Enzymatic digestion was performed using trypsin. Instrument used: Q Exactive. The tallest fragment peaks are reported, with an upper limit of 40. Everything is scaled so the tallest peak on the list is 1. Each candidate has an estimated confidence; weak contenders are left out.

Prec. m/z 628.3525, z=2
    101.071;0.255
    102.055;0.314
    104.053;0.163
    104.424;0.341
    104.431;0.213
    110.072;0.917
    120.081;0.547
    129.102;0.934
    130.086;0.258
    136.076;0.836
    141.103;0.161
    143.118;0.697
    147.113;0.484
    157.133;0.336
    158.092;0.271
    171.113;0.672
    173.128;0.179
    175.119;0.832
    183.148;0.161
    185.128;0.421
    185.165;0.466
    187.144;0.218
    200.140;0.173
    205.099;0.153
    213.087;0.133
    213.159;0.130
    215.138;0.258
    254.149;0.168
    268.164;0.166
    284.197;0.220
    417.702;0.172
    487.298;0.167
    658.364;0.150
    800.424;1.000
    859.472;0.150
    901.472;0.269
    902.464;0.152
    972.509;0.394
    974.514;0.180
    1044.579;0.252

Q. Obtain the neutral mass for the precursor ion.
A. Take the m/z, subtract 1.00728, multiply what remains by 2, and you get 1254.690 Da.

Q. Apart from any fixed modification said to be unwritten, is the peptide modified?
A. Negative.

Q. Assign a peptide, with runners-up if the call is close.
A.
* VAIATPSEALGAR	0.99

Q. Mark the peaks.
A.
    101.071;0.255 unknown
    102.055;0.314 Imm-E
    104.053;0.163 unknown
    104.424;0.341 unknown
    104.431;0.213 unknown
    110.072;0.917 unknown
    120.081;0.547 unknown
    129.102;0.934 unknown
    130.086;0.258 unknown
    136.076;0.836 unknown
    141.103;0.161 unknown
    143.118;0.697 a2
    147.113;0.484 unknown
    157.133;0.336 unknown
    158.092;0.271 y1-NH3
    171.113;0.672 b2
    173.128;0.179 unknown
    175.119;0.832 y1
    183.148;0.161 unknown
    185.128;0.421 unknown
    185.165;0.466 unknown
    187.144;0.218 unknown
    200.140;0.173 unknown
    205.099;0.153 unknown
    213.087;0.133 unknown
    213.159;0.130 unknown
    215.138;0.258 unknown
    254.149;0.168 unknown
    268.164;0.166 unknown
    284.197;0.220 b3
    417.702;0.172 unknown
    487.298;0.167 y5
    658.364;0.150 unknown
    800.424;1.000 y8
    859.472;0.150 unknown
    901.472;0.269 y9
    902.464;0.152 unknown
    972.509;0.394 y10
    974.514;0.180 unknown
    1044.579;0.252 unknown

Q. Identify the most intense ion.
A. m/z 800.424 corresponds to y8, i.e. the last 8 residues (PSEALGAR), charge 1+.

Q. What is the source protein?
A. ABC transporter, substrate-binding protein, family 7 (L490_2529, A0ABR4RE50), residues 287 to 299.